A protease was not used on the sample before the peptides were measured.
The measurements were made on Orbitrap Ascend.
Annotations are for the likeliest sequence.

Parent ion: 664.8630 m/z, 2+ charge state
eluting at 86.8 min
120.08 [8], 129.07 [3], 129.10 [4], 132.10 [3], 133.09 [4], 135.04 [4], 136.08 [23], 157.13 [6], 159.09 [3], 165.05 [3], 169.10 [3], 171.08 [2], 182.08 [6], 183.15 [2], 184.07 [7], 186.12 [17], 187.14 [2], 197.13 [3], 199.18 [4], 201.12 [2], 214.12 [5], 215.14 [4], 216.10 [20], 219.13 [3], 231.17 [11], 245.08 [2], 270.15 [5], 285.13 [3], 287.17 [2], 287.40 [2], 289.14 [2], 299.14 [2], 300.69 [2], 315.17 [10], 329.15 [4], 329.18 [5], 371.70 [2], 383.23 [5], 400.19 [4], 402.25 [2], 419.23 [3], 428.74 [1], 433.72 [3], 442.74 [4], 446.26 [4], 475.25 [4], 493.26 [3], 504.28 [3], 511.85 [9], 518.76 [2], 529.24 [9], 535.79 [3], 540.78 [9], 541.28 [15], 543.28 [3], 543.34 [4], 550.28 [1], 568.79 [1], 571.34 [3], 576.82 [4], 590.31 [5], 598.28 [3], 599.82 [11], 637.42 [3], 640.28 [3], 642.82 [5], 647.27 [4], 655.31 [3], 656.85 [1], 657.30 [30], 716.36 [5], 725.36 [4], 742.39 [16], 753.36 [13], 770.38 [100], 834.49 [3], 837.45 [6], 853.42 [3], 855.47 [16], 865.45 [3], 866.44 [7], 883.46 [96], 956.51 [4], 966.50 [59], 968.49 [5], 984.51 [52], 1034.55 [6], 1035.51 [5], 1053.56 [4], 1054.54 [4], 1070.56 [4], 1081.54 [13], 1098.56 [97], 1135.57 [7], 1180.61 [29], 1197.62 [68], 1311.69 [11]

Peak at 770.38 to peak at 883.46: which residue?
The gap comes to 113.08. The residue that fits is leucine or isoleucine (L/I), residue mass 113.08.

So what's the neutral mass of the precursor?
The neutral mass is 1327.711 Da, from (m/z − 1.00728) × 2.

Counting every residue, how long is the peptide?
Residues: 11.

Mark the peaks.
m/z 132.10: y1 +L
m/z 231.17: y2 +V
m/z 446.26: y4 +TN
m/z 400.19: b3 +QRD
m/z 529.24: b4 +E
m/z 657.30: b5 +Q
m/z 329.15: b5++
m/z 770.38: b6 +L
m/z 883.46: b7 +L
m/z 984.51: b8 +T
m/z 1098.56: b9 +N
m/z 1197.62: b10 +V
m/z 753.36: b6-NH3
m/z 865.45: b7-H2O
m/z 866.44: b7-NH3
m/z 433.72: b7-NH3++
m/z 966.50: b8-H2O
m/z 1081.54: b9-NH3
m/z 540.78: b9-H2O++
m/z 590.31: b10-H2O++
m/z 742.39: a6
m/z 855.47: a7
m/z 956.51: a8
m/z 1070.56: a9
m/z 186.12: NV-CO internal
m/z 187.14: LT-CO internal
m/z 197.13: LT-H2O internal
m/z 214.12: NV internal
m/z 215.14: LT internal
m/z 216.10: TN internal
m/z 245.08: DE internal
m/z 315.17: TNV internal
m/z 329.18: LTN internal

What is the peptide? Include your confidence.
QRDEQLLTNVL
Assignment confidence: firm, 99%

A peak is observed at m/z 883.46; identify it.
Assignment for m/z 883.46: b7, i.e. the first 7 residues (QRDEQLL), charge 1+.

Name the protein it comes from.
Cleavage and polyadenylation specificity factor subunit 2 (CPSF2, Q9P2I0), residues 214 to 224.

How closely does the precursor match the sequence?
That is an error of +1.4 ppm, since the calculated m/z is 664.8621.

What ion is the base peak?
Peak at m/z 770.38, assigned b6: the first 6 residues (QRDEQL), charge 1+.